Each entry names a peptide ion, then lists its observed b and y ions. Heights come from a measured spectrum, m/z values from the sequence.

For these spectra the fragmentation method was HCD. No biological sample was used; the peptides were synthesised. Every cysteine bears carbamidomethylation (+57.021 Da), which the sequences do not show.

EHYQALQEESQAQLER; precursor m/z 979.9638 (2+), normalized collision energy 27
(175.119 235) <y1>
(267.109 920) <b2>
(304.162 118) <y2>
(417.246 235) <y3>
(430.172 685) <b3>
(545.304 157) <y4>
(558.231 411) <b4>
(616.341 294) <y5>
(629.268 509) <b5>
(742.352 509) <b6>
(744.400 118) <y6>
(831.432 411) <y7>
(846.913 176) <y14++>
(870.410 215) <b7>
(915.442 313) <y15++>
(960.474 470) <y8>
(999.453 176) <b8>
(1089.517 744) <y9>
(1128.496 157) <b9>
(1215.528 39) <b10>
(1217.576 999) <y10>
(1330.660 783) <y11>
(1343.586 59) <b11>
(1401.697 823) <y12>
(1414.623 59) <b12>
(1529.755 548) <y13>
(1542.682 78) <b13>
(1655.766 59) <b14>
(1692.819 685) <y14>
(1784.809 39) <b15>

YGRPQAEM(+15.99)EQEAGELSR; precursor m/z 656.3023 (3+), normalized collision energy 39
(175.119 290) <y1>
(221.092 20) <b2>
(262.151 170) <y2>
(301.656 30) <b5++>
(337.174 60) <b6++>
(375.235 370) <y3>
(377.193 390) <b3>
(401.696 120) <b7++>
(474.246 30) <b4>
(475.213 140) <b8++>
(504.278 90) <y4>
(539.735 20) <b9++>
(561.299 749) <y5>
(602.305 320) <b5>
(632.336 999) <y6>
(673.342 310) <b6>
(761.379 679) <y7>
(802.384 739) <b7>
(889.437 220) <y8>
(949.420 120) <b8>
(1018.480 120) <y9>
(1078.462 90) <b9>
(1206.521 20) <b10>

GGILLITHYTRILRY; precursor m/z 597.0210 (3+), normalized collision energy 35
(182.081 70) <y1>
(228.134 360) <b3>
(341.218 150) <b4>
(411.253 20) <y6++>
(454.302 40) <b5>
(492.785 30) <y7++>
(561.314 110) <y8++>
(564.350 10) <y4>
(611.838 410) <y9++>
(668.380 799) <y10++>
(724.922 999) <y11++>
(781.464 589) <y12++>
(838.006 20) <y13++>

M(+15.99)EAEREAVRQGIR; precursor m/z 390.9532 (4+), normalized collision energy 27
(175.119 80) <y1>
(288.203 20) <y2>
(315.196 30) <y5++>
(345.224 50) <y3>
(362.216 170) <y9+++>
(364.730 170) <y6++>
(400.248 160) <y7++>
(405.230 280) <y10+++>
(417.177 20) <b7++>
(428.909 999) <y11+++>
(464.770 130) <y8++>
(471.923 659) <y12+++>
(473.283 50) <y4>

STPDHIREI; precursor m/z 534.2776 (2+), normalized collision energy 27
(189.087 100) <b2>
(334.198 60) <y5++>
(391.711 20) <y6++>
(417.246 40) <y3>
(440.238 999) <y7++>
(468.730 20) <b8++>
(490.762 50) <y8++>
(530.330 40) <y4>
(667.389 80) <y5>
(782.416 50) <y6>
(879.468 290) <y7>

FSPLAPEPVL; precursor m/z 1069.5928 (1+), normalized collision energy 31
(231.170 60) <y2>
(328.223 999) <y3>
(332.160 270) <b3>
(445.245 140) <b4>
(516.282 310) <b5>
(554.318 519) <y5>
(613.334 80) <b6>
(625.356 100) <y6>
(742.377 170) <b7>

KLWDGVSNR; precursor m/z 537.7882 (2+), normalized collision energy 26
(175.119 30) <y1>
(242.186 180) <b2>
(376.194 70) <y3>
(417.199 30) <y7++>
(428.266 80) <b3>
(473.741 20) <y8++>
(475.262 30) <y4>
(532.284 490) <y5>
(543.293 230) <b4>
(647.311 310) <y6>
(699.382 30) <b6>
(833.390 999) <y7>
(900.457 10) <b8>
(946.474 480) <y8>

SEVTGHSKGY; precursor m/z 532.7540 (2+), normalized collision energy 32
(182.081 170) <y1>
(217.082 999) <b2>
(239.103 110) <y2>
(316.150 120) <b3>
(324.659 50) <y6++>
(367.198 130) <y3>
(375.182 180) <y7++>
(417.198 40) <b4>
(424.717 240) <y8++>
(454.230 190) <y4>
(489.238 50) <y9++>
(591.289 140) <y5>
(648.310 280) <y6>
(698.310 30) <b7>
(749.358 579) <y7>
(826.405 50) <b8>
(848.426 360) <y8>
(883.427 30) <b9>
(977.469 10) <y9>

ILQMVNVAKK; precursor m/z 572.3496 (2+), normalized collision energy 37
(147.113 999) <y1>
(227.175 360) <b2>
(275.208 300) <y2>
(329.716 20) <y6++>
(346.245 340) <y3>
(355.234 230) <b3>
(445.313 130) <y4>
(459.265 60) <y8++>
(486.274 20) <b4>
(515.807 90) <y9++>
(559.356 330) <y5>
(658.425 450) <y6>
(789.465 849) <y7>
(917.524 500) <y8>
(1030.608 170) <y9>